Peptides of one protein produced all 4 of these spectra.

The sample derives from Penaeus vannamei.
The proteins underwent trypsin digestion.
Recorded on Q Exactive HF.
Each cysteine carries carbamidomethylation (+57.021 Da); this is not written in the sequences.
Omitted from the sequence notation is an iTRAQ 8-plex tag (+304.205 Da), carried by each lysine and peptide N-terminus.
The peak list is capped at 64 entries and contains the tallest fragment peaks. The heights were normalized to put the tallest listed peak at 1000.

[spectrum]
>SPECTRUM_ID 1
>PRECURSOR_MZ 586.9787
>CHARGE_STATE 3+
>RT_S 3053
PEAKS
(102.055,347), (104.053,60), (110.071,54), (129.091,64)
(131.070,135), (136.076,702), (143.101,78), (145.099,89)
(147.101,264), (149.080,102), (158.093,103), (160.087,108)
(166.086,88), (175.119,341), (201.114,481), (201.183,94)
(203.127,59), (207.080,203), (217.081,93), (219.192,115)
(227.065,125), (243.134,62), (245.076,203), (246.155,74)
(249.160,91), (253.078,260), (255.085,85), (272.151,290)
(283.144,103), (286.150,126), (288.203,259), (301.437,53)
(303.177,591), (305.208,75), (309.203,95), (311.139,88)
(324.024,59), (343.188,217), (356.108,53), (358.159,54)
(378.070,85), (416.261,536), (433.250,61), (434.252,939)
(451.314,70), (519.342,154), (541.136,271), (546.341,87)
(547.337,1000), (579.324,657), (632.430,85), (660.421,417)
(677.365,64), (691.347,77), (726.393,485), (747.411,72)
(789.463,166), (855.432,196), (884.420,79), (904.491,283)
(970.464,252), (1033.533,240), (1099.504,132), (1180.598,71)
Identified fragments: 175.119 [y1], 246.155 [y2], 303.177 [y3], 416.261 [y4], 579.324 [y5], 726.393 [y6], 855.432 [y7], 970.464 [y8], 1099.504 [y9], 434.252 [b1], 547.337 [b2], 660.421 [b3], 789.463 [b4], 904.491 [b5], 1033.533 [b6], 1180.598 [b7], 158.093 [y1-NH3], 286.150 [y3-NH3], 519.342 [a2], 632.430 [a3], 217.081 [int ED-CO], 227.065 [int ED-H2O], 243.134 [int LE], 245.076 [int ED], 283.144 [int FY-CO], 311.139 [int FY], 358.159 [int LED], 102.055 [Imm-E], 136.076 [Imm-Y]
Best candidate: ELLEDEFYIGAR
Match confidence: 99%

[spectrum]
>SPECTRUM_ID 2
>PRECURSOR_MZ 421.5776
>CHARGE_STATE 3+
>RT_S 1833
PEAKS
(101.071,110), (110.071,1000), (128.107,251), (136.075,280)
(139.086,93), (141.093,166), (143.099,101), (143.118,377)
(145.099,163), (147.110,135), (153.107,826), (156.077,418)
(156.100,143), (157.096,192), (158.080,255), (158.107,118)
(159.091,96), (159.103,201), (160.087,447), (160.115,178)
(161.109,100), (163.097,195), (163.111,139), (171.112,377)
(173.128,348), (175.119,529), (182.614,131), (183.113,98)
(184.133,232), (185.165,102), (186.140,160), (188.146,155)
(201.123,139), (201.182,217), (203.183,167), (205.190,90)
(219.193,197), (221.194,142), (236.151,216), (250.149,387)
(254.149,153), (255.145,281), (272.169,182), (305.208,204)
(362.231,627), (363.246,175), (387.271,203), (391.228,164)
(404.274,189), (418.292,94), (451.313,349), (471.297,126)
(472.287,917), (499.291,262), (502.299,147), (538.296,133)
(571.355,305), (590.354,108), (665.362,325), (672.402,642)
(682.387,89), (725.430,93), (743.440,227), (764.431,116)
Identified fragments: 175.119 [y1], 387.271 [y3], 502.299 [y4], 665.362 [y5], 764.431 [y6], 362.231 [b1], 499.291 [b2], 250.149 [b2(2+)], 471.297 [a2], 110.071 [Imm-H], 136.075 [Imm-Y]
Best candidate: GHVYDVLR
Match confidence: 99%

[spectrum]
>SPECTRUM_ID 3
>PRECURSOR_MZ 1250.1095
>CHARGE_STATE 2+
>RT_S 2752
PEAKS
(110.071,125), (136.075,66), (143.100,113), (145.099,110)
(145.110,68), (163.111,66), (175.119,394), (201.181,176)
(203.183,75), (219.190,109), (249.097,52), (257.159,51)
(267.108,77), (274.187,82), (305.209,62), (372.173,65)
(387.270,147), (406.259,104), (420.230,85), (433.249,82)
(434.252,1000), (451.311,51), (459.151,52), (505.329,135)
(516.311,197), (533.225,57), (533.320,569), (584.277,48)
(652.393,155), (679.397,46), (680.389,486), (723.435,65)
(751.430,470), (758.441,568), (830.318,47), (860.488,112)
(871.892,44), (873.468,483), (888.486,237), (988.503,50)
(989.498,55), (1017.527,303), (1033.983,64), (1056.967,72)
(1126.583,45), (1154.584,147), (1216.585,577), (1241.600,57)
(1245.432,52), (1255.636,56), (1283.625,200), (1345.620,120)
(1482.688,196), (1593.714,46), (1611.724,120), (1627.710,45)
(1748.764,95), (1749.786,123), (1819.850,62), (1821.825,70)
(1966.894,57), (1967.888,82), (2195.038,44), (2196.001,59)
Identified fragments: 175.119 [y1], 274.187 [y2], 387.270 [y3], 516.311 [y4], 758.441 [y6], 873.468 [y7], 988.503 [y8], 1216.585 [y10], 1345.620 [y11], 1482.688 [y12], 1611.724 [y13], 1748.764 [y14], 1819.850 [y15], 1966.894 [y16], 434.252 [b1], 533.320 [b2], 680.389 [b3], 751.430 [b4], 888.486 [b5], 1017.527 [b6], 1154.584 [b7], 1283.625 [b8], 1056.967 [b15(2+)], 257.159 [y2-NH3], 1593.714 [y13-H2O], 406.259 [a1], 505.329 [a2], 652.393 [a3], 723.435 [a4], 860.488 [a5], 1255.636 [a8], 1241.600 [prec-NH3(2+)], 249.097 [int HE-H2O], 267.108 [int HE], 372.173 [int LEE], 459.151 [int PMDD], 110.071 [Imm-H], 305.209 [whole tag], 989.498 [y8 isotope], 1967.888 [y16 isotope]
Best candidate: EVFAHEHEPMDDLEEIVR
Match confidence: 99%

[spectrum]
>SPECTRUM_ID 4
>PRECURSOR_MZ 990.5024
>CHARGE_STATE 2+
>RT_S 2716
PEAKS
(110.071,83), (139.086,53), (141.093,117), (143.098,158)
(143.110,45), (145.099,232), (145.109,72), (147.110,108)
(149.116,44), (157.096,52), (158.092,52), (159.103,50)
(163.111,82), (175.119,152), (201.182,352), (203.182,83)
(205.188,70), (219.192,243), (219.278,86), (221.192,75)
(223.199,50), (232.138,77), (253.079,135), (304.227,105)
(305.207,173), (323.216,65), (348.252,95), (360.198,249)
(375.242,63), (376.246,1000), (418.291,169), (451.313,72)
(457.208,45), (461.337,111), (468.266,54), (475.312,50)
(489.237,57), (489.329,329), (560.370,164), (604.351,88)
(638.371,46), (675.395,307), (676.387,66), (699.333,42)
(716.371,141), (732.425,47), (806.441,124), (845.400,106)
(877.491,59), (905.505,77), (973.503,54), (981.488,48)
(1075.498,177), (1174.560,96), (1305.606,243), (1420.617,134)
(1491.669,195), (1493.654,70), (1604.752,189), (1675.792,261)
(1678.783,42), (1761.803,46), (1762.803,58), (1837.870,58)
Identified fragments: 175.119 [y1], 232.138 [y2], 360.198 [y3], 489.237 [y4], 716.371 [y6], 845.400 [y7], 1075.498 [y9], 1174.560 [y10], 1305.606 [y11], 1420.617 [y12], 1491.669 [y13], 1604.752 [y14], 376.246 [b1], 489.329 [b2], 560.370 [b3], 675.395 [b4], 806.441 [b5], 905.505 [b6], 158.092 [y1-NH3], 699.333 [y6-NH3], 348.252 [a1], 461.337 [a2], 981.488 [prec-H2O(2+)]
Best candidate: ALADMVTEENLEQGR
Match confidence: 99%

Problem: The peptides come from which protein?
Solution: Malic enzyme (C7M84_009761, A0A423T5V2).

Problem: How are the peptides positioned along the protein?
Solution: GHVYDVLR (186-193), ELLEDEFYIGAR (256-267), EVFAHEHEPMDDLEEIVR (409-426), ALADMVTEENLEQGR (540-554).

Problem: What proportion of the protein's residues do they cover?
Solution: They account for 53 of the protein's 627 residues (8%).